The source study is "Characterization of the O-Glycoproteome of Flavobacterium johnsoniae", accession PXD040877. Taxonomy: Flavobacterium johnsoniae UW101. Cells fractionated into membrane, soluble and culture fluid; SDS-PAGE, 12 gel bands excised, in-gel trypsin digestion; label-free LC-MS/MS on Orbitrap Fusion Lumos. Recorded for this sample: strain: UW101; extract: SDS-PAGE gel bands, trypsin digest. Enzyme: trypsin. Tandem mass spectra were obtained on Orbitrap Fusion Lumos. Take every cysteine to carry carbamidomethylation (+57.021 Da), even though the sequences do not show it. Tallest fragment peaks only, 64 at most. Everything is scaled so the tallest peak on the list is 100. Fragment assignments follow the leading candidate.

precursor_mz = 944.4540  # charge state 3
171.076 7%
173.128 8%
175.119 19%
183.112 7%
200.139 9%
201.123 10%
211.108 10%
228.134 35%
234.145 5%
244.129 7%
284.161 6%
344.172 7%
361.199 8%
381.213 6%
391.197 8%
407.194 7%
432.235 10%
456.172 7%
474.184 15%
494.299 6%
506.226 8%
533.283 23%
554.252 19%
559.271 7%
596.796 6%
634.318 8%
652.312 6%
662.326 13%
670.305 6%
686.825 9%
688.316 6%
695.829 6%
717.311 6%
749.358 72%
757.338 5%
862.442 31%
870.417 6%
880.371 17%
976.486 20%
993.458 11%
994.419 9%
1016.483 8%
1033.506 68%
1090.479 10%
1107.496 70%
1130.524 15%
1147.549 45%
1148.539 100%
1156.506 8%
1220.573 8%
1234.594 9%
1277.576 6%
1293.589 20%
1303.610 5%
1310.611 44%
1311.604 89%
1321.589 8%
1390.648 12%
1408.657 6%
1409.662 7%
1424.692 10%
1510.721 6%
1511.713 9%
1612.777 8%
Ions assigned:
mz,ion
749.358,y6
1107.496,b10
1033.506,y9
1147.549,y10
1310.611,y11
228.134,b2
862.442,y7
533.283,y4
1293.589,y11-NH3
976.486,y8
554.252,b10²⁺
175.119,y1
474.184,internal-PSSSD
1130.524,y10-NH3
662.326,y5
1390.648,b13-H2O
432.235,y3
201.123,internal-SL
1090.479,b10-NH3
211.108,b2-NH3
1511.713,y13 M+1
200.139,a2
634.318,b5
173.128,internal-SL-CO
506.226,b4
391.197,b3
361.199,y2
1220.573,b11
1016.483,y9-NH3
344.172,y2-NH3
244.129,internal-DK
1409.662,b13 M+1
407.194,internal-YDK
183.112,internal-SL-H2O
1408.657,b13
1510.721,y13
652.312,b12-H2O²⁺
695.829,b13-H2O²⁺
1303.610,b12-H2O
Interpretation: INYDKPSSSDITSLYNGNISETAWR
Assignment confidence: confident
Modified residues: none
Chemical formula: C123H187N33O44
Order not shown by the fragments: I1-N2, P6-D10